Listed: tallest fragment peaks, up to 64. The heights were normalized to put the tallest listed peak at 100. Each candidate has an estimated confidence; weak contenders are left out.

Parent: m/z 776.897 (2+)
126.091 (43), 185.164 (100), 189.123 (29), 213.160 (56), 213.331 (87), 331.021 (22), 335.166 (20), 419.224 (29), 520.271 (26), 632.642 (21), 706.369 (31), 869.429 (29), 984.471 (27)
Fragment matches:
imm(K(ac)-NH3)	126.091
a2	185.164
b2	213.160
y4	419.224
y5	520.271
y7	706.369
y8	869.429
y9	984.471
Top hit: IVADK(+42.01)DYSVTANSK
Probability correct: 90%
PTMs: acetylation on K5
Elemental formula: C67H109N17O25
Matched intensity: 66%
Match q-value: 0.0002
Organism: Mus musculus
Residues the ladder does not order: I1-V2, A3-K5, S8-V9, A11-K14

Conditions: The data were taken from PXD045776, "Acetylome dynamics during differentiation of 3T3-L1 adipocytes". The biological material was derived from Mus musculus. Recorded for this sample: strain: 3T3-L1; material: differentiating adipocyte cells; extract: acetyl-lysine peptide immunoaffinity enrichment. Proteins were digested with trypsin. Mass spectrometer used: Q Exactive HF.